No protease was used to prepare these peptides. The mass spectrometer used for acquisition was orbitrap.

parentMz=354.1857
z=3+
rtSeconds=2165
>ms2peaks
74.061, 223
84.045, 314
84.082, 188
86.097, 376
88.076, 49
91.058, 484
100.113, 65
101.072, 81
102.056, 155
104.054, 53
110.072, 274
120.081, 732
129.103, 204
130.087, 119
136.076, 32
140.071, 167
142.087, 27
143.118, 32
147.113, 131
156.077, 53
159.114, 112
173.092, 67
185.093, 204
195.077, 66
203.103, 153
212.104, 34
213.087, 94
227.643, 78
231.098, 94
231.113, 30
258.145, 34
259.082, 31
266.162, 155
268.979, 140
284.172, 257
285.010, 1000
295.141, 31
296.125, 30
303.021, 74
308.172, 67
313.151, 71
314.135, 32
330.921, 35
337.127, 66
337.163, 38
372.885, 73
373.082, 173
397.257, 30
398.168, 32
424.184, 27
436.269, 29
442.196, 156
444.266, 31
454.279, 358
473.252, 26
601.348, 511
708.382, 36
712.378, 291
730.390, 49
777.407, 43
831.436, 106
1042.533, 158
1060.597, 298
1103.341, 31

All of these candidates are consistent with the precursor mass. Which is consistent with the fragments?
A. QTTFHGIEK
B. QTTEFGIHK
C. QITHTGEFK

The answer is B. Matched b and y ions stand at 4 for A, 9 for B and 2 for C.

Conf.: confident, 99%
Fragment assignments: 147.113 y1 +K | 74.061 y1++ | 284.172 y2 +H | 397.257 y3 +I | 454.279 y4 +G | 227.643 y4++ | 601.348 y5 +F | 730.390 y6 +E | 831.436 y7 +T | 129.103 y1-H2O | 130.087 y1-NH3 | 266.162 y2-H2O | 436.269 y4-H2O | 712.378 y6-H2O | 212.104 b2-H2O | 213.087 b2-NH3 | 313.151 b3-H2O | 314.135 b3-NH3 | 442.196 b4-H2O | 101.072 a1 | 185.093 int TT-H2O | 203.103 int TT | 231.098 int TE | 308.172 int GIH | 84.045 Imm-E-H2O | 84.082 Imm-K-NH3 | 86.097 Imm-L/I | 102.056 Imm-E | 110.072 Imm-H | 120.081 Imm-F